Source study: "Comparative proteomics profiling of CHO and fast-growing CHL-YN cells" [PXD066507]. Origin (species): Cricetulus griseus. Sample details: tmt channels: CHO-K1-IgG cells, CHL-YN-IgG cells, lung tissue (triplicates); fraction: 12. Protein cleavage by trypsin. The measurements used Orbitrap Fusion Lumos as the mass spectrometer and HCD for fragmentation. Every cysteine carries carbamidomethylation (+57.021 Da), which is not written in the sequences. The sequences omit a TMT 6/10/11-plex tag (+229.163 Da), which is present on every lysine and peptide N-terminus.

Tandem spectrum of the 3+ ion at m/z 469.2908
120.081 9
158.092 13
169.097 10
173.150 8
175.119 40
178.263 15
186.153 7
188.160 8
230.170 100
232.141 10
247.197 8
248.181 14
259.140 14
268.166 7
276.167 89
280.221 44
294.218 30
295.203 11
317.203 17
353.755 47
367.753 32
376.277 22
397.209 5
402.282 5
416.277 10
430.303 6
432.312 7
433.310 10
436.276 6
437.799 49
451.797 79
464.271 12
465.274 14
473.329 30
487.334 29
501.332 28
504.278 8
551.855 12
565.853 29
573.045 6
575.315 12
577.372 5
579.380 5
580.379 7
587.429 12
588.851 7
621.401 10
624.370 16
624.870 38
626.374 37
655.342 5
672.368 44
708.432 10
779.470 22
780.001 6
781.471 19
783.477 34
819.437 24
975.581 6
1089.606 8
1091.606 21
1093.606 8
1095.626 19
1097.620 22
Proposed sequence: KFPAVETR
P(correct): 99%
Alternative assignments: none found
PTMs: only the fixed ones
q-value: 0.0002
Precursor neutral mass: 1404.851 Da
Peak labels: 175.119 y1 | 276.167 y2 | 504.278 y4 | 575.315 y5 | 672.368 y6 | 819.437 y7 | 587.429 b1 | 294.218 b1^2 | 367.753 b2^2 | 416.277 b3^2 | 451.797 b4^2 | 501.332 b5^2 | 565.853 b6^2 | 158.092 y1-NH3 | 259.140 y2-NH3 | 655.342 y6-NH3 | 268.166 internal PAV | 397.209 internal PAVE | 120.081 imm. F | 230.170 tag ion